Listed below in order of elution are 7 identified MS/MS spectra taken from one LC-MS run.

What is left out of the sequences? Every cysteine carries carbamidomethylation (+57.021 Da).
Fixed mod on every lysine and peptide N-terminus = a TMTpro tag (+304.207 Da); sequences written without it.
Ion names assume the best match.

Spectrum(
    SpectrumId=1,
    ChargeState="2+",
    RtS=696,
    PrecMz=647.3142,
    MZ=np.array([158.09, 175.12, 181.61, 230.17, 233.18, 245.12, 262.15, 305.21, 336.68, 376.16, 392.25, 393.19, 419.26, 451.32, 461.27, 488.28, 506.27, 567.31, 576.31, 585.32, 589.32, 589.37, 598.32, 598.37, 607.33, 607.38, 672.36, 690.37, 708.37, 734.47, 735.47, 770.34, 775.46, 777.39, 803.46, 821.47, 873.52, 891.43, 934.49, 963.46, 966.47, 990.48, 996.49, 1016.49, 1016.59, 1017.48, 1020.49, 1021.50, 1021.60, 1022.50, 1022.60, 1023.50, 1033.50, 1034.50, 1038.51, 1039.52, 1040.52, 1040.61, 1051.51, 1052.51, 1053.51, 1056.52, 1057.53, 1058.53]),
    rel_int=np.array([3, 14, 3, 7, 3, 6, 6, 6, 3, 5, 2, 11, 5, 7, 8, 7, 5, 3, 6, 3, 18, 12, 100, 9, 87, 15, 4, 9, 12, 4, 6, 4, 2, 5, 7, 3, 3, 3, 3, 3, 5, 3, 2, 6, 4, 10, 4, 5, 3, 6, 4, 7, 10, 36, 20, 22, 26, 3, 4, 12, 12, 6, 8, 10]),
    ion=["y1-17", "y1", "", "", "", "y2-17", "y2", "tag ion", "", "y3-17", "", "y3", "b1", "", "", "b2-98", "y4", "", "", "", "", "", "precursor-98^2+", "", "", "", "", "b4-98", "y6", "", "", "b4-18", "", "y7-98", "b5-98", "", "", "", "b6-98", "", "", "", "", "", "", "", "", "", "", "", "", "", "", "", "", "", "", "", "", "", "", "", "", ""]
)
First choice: NS[Phospho]TTIMSR, near certain
Precursor error: +1.4 ppm
Cleavages seen: 6 of 7
Precursor neutral mass: 1292.614 Da
Order not fixed by the main ion series: none

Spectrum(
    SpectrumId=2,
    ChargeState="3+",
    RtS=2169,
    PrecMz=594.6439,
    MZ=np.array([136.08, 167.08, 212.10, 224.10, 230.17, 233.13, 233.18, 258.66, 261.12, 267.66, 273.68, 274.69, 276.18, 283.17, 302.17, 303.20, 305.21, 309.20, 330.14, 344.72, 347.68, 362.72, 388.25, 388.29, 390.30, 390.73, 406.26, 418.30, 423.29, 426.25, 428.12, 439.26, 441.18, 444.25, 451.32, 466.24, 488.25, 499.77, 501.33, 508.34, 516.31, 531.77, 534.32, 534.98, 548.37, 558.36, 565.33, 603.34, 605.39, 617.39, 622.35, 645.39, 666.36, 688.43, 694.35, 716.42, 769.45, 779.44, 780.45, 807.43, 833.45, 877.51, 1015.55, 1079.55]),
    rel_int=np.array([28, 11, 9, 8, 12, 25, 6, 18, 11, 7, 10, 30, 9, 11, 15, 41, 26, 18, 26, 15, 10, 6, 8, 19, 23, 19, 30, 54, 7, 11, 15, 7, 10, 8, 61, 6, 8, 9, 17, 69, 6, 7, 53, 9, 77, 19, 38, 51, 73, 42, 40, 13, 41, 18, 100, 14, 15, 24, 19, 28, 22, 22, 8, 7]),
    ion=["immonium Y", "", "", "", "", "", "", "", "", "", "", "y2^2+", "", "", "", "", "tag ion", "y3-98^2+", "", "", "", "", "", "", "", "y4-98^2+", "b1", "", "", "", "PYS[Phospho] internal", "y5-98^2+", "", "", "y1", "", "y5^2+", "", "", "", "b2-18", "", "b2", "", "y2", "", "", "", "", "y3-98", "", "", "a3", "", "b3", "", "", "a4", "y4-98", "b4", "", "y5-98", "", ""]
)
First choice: TQCIPYS[Phospho]PK, near certain
Precursor error: +1.0 ppm
Cleavages seen: 6 of 8
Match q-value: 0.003
Precursor neutral mass: 1780.910 Da
Order not fixed by the main ion series: P5-S7

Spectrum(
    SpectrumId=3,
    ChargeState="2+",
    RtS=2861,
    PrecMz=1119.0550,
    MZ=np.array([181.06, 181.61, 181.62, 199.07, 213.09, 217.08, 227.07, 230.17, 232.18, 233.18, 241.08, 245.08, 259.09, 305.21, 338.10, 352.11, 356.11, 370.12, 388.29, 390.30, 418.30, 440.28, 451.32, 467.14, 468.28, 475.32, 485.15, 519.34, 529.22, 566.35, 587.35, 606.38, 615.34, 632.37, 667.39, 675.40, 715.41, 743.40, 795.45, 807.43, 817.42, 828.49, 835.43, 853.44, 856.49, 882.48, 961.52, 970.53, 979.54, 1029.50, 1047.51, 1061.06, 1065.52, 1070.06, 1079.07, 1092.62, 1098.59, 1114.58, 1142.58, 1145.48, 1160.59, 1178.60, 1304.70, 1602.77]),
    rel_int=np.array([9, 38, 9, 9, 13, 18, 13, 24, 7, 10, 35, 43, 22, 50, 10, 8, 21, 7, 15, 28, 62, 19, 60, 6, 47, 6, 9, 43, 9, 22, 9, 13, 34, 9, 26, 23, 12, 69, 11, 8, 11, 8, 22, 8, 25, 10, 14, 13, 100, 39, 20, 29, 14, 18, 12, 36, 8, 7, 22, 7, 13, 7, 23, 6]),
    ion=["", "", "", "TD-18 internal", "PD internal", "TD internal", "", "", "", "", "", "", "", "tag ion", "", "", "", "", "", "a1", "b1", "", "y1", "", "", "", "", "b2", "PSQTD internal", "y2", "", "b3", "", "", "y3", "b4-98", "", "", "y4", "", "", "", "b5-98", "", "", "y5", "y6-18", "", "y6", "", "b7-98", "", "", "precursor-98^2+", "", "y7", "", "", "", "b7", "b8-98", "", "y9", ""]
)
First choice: LTSS[Phospho]CPDLPSQTDK, near certain
Precursor error: +0.5 ppm
Cleavages seen: 11 of 13
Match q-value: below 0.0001
Precursor neutral mass: 2236.095 Da
Order not fixed by the main ion series: S4-C5, P6-D7

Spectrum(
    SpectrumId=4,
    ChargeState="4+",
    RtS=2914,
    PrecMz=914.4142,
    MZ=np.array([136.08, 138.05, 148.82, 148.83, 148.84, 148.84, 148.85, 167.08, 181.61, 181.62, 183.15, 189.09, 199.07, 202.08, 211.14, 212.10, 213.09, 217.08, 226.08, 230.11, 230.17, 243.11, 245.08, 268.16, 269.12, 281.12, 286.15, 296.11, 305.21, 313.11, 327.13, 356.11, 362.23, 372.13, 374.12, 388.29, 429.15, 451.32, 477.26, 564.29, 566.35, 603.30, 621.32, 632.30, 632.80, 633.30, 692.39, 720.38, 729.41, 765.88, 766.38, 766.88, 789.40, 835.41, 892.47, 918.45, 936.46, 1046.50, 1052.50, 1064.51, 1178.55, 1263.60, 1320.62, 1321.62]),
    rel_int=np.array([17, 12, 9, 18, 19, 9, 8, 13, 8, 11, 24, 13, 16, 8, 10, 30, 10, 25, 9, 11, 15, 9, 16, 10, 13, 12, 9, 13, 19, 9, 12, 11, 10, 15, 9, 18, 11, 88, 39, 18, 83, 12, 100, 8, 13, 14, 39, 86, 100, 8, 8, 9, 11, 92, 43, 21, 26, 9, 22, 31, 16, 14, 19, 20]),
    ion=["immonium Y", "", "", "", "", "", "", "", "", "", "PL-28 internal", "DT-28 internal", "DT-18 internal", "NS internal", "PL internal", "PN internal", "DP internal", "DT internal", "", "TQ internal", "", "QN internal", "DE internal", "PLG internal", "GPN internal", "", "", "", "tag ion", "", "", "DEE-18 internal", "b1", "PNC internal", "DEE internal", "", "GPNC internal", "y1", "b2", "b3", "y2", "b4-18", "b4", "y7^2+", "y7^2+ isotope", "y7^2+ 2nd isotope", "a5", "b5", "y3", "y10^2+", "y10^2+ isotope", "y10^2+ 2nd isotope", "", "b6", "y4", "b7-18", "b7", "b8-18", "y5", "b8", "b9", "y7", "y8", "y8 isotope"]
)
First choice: GDSGVDTQNSEGNADEEDPLGPNCYYDK, near certain
Precursor error: +2.2 ppm
Cleavages seen: 17 of 27
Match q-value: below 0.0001
Precursor neutral mass: 3653.628 Da
Order not fixed by the main ion series: S10-D18, P19-L20, P22-N23

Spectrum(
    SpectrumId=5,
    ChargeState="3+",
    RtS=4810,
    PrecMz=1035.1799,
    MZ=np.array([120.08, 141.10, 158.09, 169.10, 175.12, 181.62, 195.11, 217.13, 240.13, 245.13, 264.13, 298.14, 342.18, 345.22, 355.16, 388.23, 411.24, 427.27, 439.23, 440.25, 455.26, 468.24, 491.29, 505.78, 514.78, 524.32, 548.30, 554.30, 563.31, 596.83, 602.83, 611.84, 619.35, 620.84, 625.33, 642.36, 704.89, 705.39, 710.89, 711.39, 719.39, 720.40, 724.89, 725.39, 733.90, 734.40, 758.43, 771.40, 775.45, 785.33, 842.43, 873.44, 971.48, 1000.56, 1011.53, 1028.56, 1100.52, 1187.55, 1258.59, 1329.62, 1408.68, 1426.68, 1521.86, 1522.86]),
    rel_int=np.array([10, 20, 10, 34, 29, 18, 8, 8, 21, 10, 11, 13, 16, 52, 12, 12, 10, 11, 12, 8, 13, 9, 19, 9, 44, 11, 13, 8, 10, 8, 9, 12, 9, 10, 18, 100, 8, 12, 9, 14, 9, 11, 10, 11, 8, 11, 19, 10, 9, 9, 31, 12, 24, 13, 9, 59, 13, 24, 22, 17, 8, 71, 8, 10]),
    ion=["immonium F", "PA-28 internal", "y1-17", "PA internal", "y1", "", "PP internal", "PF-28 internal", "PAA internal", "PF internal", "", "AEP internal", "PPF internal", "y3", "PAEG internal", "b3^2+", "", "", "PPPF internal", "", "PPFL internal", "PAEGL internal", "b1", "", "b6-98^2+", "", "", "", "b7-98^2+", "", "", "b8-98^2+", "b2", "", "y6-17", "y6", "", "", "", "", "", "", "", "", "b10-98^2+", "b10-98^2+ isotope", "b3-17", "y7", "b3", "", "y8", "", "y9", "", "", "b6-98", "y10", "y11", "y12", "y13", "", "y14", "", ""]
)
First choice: WQRPSS[Phospho]PPPFLPAASEEAEPAEGLR, very likely; WQRPS[Phospho]SPPPFLPAASEEAEPAEGLR, long shot
Precursor error: +1.4 ppm
Cleavages seen: 14 of 24
Precursor neutral mass: 3102.518 Da
Order not fixed by the main ion series: P4-L11, P20-E22, G23-L24

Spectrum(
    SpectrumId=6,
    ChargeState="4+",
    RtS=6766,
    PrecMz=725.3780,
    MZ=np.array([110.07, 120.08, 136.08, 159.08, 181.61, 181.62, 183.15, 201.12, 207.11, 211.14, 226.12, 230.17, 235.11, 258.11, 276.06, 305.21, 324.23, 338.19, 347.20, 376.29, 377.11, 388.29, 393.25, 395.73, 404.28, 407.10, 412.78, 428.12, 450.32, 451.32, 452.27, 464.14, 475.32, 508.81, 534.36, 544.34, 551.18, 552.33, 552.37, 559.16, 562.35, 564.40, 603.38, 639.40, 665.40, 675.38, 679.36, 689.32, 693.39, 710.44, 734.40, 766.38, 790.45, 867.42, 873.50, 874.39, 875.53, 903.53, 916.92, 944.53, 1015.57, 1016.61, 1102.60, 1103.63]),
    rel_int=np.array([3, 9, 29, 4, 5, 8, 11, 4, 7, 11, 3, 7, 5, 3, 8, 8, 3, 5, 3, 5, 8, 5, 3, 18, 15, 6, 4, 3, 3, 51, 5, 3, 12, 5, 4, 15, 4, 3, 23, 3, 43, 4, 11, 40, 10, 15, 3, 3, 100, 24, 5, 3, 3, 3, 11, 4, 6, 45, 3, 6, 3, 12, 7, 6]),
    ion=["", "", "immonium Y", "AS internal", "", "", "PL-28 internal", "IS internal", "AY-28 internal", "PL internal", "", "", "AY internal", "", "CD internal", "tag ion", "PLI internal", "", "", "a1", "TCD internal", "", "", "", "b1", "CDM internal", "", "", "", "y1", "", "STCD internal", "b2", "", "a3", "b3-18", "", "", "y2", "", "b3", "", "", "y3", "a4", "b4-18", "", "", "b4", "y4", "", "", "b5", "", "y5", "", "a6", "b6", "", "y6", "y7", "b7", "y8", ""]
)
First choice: VASMPLISSTCDMVSAAYASTK, near certain
Precursor error: -0.2 ppm
Cleavages seen: 15 of 21
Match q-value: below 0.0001
Precursor neutral mass: 2897.483 Da
Order not fixed by the main ion series: S8-V14

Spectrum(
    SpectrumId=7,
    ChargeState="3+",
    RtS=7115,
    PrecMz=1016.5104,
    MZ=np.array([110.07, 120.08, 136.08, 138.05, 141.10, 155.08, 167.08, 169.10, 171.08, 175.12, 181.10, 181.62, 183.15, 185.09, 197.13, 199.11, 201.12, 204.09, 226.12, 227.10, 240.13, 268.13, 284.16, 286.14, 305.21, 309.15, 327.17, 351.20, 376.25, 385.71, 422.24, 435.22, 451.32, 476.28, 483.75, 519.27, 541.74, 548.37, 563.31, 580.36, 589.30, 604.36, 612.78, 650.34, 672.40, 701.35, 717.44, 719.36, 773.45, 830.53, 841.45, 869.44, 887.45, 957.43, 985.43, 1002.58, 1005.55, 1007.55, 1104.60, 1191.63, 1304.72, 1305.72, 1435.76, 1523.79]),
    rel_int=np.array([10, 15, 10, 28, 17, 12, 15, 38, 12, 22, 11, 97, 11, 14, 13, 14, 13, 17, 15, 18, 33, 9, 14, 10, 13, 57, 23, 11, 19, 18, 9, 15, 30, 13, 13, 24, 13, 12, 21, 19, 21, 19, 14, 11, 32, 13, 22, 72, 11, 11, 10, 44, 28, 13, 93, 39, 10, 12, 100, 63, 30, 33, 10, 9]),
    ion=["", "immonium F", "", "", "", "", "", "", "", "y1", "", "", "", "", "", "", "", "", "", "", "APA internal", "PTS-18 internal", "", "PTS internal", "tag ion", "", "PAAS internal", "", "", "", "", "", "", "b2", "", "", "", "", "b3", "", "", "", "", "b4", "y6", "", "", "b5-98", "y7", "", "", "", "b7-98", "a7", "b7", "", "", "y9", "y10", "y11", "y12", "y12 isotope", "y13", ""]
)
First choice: GNSSS[Phospho]PAPAASITSMLSPSFTPTSVIR, near certain
Precursor error: +2.8 ppm
Cleavages seen: 12 of 26
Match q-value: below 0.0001
Precursor neutral mass: 3046.509 Da
Order not fixed by the main ion series: G1-N2, S5-A7, P8-S14, S19-F20, P22-I26

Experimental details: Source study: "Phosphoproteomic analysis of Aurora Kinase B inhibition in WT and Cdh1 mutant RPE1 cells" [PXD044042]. Organism(s): Homo sapiens. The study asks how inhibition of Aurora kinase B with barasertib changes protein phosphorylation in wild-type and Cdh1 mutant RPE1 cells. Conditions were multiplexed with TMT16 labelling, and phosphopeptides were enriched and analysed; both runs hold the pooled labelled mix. Sample details: strain: RPE1; material: cells; tmt mix: wild type and Cdh1 mutant, barasertib and untreated. Digest: trypsin. Fragmentation: HCD; instrument: Orbitrap Eclipse.